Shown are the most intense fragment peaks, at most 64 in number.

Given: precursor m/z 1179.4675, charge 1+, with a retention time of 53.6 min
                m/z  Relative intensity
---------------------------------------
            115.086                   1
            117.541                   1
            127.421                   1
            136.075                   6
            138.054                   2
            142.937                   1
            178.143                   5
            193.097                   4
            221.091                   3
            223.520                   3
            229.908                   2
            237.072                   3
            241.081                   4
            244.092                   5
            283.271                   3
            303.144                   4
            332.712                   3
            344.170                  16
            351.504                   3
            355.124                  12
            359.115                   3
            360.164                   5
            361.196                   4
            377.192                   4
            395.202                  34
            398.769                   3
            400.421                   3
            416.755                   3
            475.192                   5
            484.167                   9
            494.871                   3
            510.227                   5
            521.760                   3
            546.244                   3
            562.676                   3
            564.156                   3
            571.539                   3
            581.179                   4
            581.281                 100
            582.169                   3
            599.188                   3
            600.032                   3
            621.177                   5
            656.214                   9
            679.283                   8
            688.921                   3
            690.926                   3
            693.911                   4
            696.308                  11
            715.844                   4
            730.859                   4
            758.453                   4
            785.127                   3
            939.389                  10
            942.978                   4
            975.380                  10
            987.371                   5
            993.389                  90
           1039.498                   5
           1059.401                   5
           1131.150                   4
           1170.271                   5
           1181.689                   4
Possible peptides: {"[Gln->pyro-Glu]-QENEDGYRW": 0.99}
Chemical formula: C51H66N14O19
Monoisotopic mass: 1178.4629 Da
Intensity explained: 41%
Bond coverage: 7 of 8
From protein: Terminal uridylyltransferase 7 (TUT7, Q5VYS8)
Residues: 134-142
Observed mass: 1178.460 Da
Stretches of unproven order: Q1-E2
Interpreted peaks: Y immonium (136.075), b2 (241.081), b3 (355.124), NED internal (359.115), y2 (361.196), GYR internal (377.192), b4 (484.167), b5-H2O (581.179), y4 (581.281), b5-NH3 (582.169), b5 (599.188), b6 (656.214), y5-NH3 (679.283), y5 (696.308), y7 (939.389), b8 (975.380)

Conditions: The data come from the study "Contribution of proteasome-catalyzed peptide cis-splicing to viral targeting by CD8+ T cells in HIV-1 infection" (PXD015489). The origin of the sample is Homo sapiens. Conditions of this sample: strain: C8166; material: T cell line cells; treatment: HIV-1 IIIB infection; extract: HLA class I-bound peptides (W6/32 immunoprecipitation). Was there a digestion step? No, the peptides were measured without protease treatment. Analysis was carried out on Orbitrap Fusion Lumos.